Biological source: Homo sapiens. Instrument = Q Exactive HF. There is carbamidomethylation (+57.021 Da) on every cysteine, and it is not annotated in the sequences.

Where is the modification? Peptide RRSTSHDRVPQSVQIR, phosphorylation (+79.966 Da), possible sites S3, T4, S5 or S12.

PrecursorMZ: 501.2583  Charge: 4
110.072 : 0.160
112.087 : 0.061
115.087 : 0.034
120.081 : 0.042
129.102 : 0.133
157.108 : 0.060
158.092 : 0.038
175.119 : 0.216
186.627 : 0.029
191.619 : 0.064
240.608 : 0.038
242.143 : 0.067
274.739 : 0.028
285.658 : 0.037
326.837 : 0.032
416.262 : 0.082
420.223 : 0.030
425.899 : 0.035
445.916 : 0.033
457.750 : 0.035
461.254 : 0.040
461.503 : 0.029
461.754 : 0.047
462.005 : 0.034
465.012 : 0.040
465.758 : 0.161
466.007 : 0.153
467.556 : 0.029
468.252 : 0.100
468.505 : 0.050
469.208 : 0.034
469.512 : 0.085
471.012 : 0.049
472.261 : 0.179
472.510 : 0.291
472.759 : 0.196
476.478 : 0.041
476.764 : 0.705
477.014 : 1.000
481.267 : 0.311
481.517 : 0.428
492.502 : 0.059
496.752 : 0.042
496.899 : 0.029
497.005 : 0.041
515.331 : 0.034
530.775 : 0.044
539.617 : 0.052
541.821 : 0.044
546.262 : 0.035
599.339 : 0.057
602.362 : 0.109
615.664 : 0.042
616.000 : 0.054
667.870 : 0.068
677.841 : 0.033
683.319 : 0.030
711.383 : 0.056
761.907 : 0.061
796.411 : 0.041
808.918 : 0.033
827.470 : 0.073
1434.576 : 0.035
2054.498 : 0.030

With the modification at S3, the peptide reads RRS(ph)TSHDRVPQSVQIR. S3, not T4, is consistent with b3++ at 240.608 and y13++ at 761.907. b3++ at 240.608, y12++ at 711.383 and y13++ at 761.907 can be explained by S3 but not by S5. y5 at 602.362, y11++ at 667.870 and y7 at 827.470 can be explained by S3 but not by S12.

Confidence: 0.95
Peaks accounted for:
175.12,y1
416.26,y3
515.33,y4
602.36,y5
827.47,y7
541.82,y9++
599.34,y10++
667.87,y11++
711.38,y12++
761.91,y13++
157.11,b2++
240.61,b3++
467.56,b11+++
158.09,y1-NH3
796.41,y14-H3PO4++
191.62,b3-H3PO4++
242.14,b4-H3PO4++
285.66,b5-H3PO4++
808.92,b14-H3PO4++
476.76,precursor-H3PO4++++
496.75,precursor-H2O++++
497.01,precursor-NH3++++
468.25,internal-DRVP
110.07,H immonium
112.09,R-NH3 immonium
477.01,precursor-H3PO4++++ M+1